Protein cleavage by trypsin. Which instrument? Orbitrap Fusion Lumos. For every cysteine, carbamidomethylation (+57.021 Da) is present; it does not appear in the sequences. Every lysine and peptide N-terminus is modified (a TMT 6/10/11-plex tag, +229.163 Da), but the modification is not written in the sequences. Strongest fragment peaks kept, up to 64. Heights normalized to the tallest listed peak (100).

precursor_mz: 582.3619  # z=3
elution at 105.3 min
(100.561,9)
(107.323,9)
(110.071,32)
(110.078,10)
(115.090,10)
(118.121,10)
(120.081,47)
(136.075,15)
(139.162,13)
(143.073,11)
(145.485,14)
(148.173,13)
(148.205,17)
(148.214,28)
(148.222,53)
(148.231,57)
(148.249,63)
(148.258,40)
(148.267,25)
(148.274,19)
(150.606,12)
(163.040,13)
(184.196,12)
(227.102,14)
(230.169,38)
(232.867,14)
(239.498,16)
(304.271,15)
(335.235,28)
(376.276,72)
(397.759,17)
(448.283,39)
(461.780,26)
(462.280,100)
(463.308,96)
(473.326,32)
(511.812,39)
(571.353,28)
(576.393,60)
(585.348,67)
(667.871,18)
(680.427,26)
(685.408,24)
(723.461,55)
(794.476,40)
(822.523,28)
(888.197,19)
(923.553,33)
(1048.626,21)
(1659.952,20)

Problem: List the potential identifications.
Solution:
* RTPLPEVFLSK 99%

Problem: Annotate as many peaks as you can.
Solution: b6 2+ = 462.28, y2 = 463.31, y1 = 376.28, b8 2+ = 585.35, y3 = 576.39, y4 = 723.46, imm. F = 120.08, b7 2+ = 511.81, cleaved tag = 230.17, b6 = 923.55, y5 = 822.52, b4-NH3 = 680.43, b10 2+ = 685.41, y7 = 1048.63, b5 2+ = 397.76, int(PE) = 227.10

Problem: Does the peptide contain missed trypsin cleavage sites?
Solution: Count: 1. Location: after R1.